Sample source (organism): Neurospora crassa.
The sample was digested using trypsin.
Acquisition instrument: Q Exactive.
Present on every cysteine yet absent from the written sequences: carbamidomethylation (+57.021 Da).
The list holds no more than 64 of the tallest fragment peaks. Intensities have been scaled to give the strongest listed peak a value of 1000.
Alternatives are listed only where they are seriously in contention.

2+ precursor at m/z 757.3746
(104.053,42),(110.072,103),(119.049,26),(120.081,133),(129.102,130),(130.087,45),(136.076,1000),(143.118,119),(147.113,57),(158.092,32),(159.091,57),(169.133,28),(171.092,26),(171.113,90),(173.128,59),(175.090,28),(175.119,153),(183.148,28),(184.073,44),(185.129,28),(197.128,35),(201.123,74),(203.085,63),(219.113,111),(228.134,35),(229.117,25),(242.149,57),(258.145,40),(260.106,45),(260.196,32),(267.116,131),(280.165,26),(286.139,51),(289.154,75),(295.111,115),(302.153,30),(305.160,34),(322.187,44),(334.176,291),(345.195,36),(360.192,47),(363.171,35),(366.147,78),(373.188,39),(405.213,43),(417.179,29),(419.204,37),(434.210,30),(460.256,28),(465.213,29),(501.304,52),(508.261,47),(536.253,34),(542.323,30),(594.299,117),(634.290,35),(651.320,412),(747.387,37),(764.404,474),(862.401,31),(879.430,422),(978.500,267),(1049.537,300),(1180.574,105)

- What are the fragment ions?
  y1 (175.119) | y2 (322.187) | y5 (594.299) | y6 (651.320) | y7 (764.404) | y8 (879.430) | y9 (978.500) | y10 (1049.537) | y11 (1180.574) | b2 (171.113) | b3 (334.176) | b4 (465.213) | b5 (536.253) | y1-NH3 (158.092) | y2-NH3 (305.160) | y3-NH3 (419.204) | y6-NH3 (634.290) | y8-NH3 (862.401) | a2 (143.118) | a5 (508.261) | int(MA-CO) (175.090) | int(DL-CO) (201.123) | int(MA) (203.085) | int(LGG) (228.134) | int(DL) (229.117) | int(YM-CO) (267.116) | int(AVD) (286.139) | int(YM) (295.111) | int(MAV) (302.153) | int(YMA) (366.147) | int(MAVD) (417.179) | immonium M (104.053) | immonium F (120.081) | immonium Y (136.076)

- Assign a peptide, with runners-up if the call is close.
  {"GLYMAVDLGGTNFR": "secure, 99%"}

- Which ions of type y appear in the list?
  y1, y2, y5, y6, y7, y8, y9, y10 and y11.

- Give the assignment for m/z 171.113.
  For m/z 171.113, the assignment is b2: the first 2 residues (GL), charge 1+.

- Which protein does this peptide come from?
  glucokinase (NCU00575, Q7SF75), residues 300 to 313.

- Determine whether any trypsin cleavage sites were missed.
  Zero.